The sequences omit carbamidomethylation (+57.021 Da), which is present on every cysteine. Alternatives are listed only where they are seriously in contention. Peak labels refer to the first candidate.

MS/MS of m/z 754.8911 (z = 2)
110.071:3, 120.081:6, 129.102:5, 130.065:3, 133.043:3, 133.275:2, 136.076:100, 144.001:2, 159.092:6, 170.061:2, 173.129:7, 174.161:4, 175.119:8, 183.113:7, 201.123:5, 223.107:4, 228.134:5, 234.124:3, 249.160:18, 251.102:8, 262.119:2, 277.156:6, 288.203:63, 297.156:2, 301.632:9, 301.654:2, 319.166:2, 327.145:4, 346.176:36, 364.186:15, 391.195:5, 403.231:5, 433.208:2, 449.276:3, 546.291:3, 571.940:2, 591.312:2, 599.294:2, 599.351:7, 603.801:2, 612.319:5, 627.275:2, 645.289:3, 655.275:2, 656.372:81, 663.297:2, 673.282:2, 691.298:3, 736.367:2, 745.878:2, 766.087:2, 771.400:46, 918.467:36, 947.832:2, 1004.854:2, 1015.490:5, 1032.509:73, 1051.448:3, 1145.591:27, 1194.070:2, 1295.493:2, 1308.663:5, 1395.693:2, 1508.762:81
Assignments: y1 +R = 175.119 | y2 +L = 288.203 | y3 +D = 403.231 | y5 +PV = 599.351 | y6 +G = 656.372 | y7 +D = 771.400 | y8 +F = 918.467 | y9 +N = 1032.509 | y10 +L = 1145.591 | y11 +Y = 1308.663 | y12 +S = 1395.693 | b2 +LS = 201.123 | b3 +Y = 364.186 | b5 +LN = 591.312 | y9-NH3 = 1015.490 | b2-H2O = 183.113 | b3-H2O = 346.176 | a2 = 173.129 | precursor-H2O^2 = 745.878 | SY-CO internal = 223.107 | LN internal = 228.134 | NF-CO internal = 234.124 | YL-CO internal = 249.160 | SY internal = 251.102 | NF internal = 262.119 | YL internal = 277.156 | YLN internal = 391.195 | immonium F = 120.081 | immonium Y = 136.076
ID: LSYLNFDGPVDLR
How sure: high, 99%
Elemental formula: C69H105N17O21
Theoretical neutral mass: 1507.7671 Da
Precursor error: +0.4 ppm
Matched intensity: 77%
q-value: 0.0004

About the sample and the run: The sample was obtained from Xenopus laevis. The study characterises the protein composition of calvaria (frontoparietal) bone from metamorphic Xenopus laevis tadpoles, to compare variation between sister proteins produced by gene duplication. Bone matrix proteins were extracted sequentially with guanidine (E1) and then EDTA (E2) and analysed by shotgun proteomics. Experimental condition: material: calvaria bone (frontoparietal); time: stage NF60 (metamorphic tadpole). The sample was digested using trypsin. Tandem mass spectra were obtained on Q Exactive HF-X. Fragments with a clear isotope pattern were recalculated as singly charged ions.